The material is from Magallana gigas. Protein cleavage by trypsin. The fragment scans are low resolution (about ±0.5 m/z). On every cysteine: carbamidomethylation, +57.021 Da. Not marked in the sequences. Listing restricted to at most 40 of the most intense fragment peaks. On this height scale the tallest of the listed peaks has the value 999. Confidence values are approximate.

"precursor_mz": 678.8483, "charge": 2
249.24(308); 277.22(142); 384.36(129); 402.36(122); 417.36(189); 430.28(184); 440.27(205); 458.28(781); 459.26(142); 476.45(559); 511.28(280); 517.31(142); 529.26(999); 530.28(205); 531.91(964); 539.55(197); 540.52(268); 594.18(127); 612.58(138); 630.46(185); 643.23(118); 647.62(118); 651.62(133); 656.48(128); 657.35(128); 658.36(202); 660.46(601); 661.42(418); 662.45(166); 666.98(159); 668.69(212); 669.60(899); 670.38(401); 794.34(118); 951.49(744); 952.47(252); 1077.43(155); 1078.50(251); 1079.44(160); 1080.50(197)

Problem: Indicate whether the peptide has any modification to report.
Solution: No modifications to list.

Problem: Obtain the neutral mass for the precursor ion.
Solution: 1355.682 Da, calculated as (m/z − 1.00728) × 2.

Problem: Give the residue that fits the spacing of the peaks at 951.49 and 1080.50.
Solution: Spacing 129.01 -> glutamate (E), residue mass 129.04.

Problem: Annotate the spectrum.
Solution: 402.36 = y3 +QVR; 517.31 = y4 +D; 630.46 = y5 +I; 951.49 = y8 +PSH; 476.45 = y8²⁺; 1080.50 = y9 +E; 277.22 = b2 +YI; 249.24 = a2; 384.36 = y6²⁺ or y3-H2O; 669.60 = precursor-H2O²⁺; 952.47 = y8 isotope

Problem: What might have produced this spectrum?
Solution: YIEPSHIDQVR
Reliability: 99%

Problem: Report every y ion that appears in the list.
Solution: y3, y4, y5, y8 and y9.

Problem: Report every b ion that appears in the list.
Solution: b2.

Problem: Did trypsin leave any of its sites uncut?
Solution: The peptide contains none.